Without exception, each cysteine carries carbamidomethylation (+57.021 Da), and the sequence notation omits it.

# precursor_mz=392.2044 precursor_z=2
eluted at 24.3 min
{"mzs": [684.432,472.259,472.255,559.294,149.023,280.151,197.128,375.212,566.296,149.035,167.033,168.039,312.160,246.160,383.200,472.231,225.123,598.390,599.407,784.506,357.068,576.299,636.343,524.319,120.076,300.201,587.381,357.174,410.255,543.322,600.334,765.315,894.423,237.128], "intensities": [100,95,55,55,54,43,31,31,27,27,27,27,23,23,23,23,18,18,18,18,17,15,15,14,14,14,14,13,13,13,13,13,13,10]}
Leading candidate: (-17.03)-QISPEAR
Estimated probability: 85%
PTMs: cyclisation to pyroglutamate on the N-terminus | Elemental formula: C33H54N10O12 | Precursor error: +2.5 ppm | Bonds covered: 4 of 6 | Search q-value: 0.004 | Neutral mass: 782.394 Da | Stretches of unproven order: Q1-I2, A6-R7
Peak assignments:
mz,ion
246.160,y2
375.212,y3
472.255,y4
559.294,y5
280.151,y5^2
225.123,b2
312.160,b3
197.128,a2
383.200,precursor-H2O^2

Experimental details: The study's record names Pan troglodytes and Pongo pygmaeus. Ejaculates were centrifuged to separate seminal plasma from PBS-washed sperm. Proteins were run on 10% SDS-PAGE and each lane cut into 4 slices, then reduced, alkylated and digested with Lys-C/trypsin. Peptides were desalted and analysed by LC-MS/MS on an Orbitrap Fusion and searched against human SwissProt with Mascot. Protein digestion was performed with trypsin. Acquisition was done on Orbitrap Fusion.